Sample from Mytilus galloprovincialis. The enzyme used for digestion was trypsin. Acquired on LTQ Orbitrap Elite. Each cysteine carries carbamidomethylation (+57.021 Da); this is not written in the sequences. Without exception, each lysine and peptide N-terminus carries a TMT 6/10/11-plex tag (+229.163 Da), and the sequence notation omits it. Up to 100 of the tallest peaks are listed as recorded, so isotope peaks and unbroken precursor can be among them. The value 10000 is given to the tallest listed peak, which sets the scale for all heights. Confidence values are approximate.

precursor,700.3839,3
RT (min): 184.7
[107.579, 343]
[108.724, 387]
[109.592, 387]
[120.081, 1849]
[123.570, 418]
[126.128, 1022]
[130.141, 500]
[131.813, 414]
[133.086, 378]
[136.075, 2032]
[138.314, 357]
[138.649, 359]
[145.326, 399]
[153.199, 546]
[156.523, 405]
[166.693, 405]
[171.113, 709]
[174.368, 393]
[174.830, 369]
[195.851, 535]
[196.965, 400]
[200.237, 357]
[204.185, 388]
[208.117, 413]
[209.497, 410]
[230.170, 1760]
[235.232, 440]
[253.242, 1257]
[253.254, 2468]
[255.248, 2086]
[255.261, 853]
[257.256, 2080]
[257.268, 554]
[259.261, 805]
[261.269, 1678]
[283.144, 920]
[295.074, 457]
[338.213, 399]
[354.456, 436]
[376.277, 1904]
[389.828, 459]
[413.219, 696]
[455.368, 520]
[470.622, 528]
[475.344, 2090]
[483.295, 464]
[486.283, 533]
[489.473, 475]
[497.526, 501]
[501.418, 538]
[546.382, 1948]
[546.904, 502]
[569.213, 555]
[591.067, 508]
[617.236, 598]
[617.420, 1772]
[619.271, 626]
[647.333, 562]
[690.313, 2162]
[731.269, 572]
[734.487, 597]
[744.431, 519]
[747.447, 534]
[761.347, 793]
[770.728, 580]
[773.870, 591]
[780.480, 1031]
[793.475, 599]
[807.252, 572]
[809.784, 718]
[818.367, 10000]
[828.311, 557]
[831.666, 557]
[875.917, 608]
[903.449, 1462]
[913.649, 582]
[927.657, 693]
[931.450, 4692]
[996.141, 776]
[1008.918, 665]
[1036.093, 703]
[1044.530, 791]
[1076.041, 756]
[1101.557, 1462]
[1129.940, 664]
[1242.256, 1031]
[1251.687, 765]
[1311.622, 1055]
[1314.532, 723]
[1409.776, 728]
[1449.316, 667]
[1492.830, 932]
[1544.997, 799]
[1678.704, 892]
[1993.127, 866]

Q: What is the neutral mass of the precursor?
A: Neutral mass: 2098.130 Da; formula: (m/z − 1.00728) × 3.

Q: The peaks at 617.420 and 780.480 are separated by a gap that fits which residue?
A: Measured gap 163.060 versus residue mass 163.063: a match to tyrosine (Y).

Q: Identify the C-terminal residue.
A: K, lysine.

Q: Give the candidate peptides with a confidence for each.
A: DCGGAAGILGAFYAAVK, 99%

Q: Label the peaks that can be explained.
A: 120.081 is imm F, 126.128 is tag reporter, 130.141 is tag reporter, 136.075 is imm Y, 230.170 is tag ion, 376.277 is y1, 475.344 is y2, 546.382 is y3, 617.420 is y4, 619.271 is b4, 690.313 is b5, 761.347 is b6, 780.480 is y5, 818.367 is b7, 931.450 is b8, 1044.530 is b9, 1101.557 is b10

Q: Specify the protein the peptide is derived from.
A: Probable aminopeptidase NPEPL1 (MGAL_10B055166, A0A8B6E1B2), residues 307 to 323.

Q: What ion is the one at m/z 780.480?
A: The peak at m/z 780.480 belongs to y5, i.e. the last 5 residues (YAAVK), charge 1+.